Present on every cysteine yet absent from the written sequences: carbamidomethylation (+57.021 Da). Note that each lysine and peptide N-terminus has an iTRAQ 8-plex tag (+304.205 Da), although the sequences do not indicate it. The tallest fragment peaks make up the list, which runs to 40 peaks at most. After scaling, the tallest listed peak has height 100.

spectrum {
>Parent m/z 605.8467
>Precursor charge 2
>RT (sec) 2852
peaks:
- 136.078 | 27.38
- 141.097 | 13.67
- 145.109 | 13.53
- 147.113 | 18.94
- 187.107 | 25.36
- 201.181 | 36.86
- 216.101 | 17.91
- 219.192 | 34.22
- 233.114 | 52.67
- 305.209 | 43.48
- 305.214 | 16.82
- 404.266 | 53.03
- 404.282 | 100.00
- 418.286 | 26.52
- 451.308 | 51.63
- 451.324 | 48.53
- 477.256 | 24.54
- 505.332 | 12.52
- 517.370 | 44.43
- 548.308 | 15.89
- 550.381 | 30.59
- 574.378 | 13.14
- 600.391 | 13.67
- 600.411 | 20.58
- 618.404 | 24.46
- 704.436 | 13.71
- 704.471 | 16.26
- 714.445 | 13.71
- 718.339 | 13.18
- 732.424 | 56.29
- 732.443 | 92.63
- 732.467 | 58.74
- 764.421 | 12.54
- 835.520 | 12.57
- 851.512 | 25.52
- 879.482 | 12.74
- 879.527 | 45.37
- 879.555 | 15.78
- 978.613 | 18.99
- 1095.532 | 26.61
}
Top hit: VLTNFVDV
Conf.: very high, 99%
Mods: only the fixed ones
Precursor error: -10.2 ppm
Intensity explained: 31%
Cleavages seen: 6 of 7
Precursor neutral mass: 1209.679 Da
Stretches of unproven order: D7-V8
Peak annotations:
404.282  b1
732.467  b4
233.114  y2
879.527  b5
517.370  b2
618.404  b3
600.411  b3-H2O
305.214  whole tag
714.445  b4-H2O

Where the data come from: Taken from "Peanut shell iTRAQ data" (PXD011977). The sample originates from Arachis hypogaea. Recorded for this sample: run type: fraction series; material: shell; extract: high-pH reversed-phase peptide fraction; itraq channels: mixed treatment conditions. For digestion, trypsin was used. The mass spectrometer was TripleTOF 5600.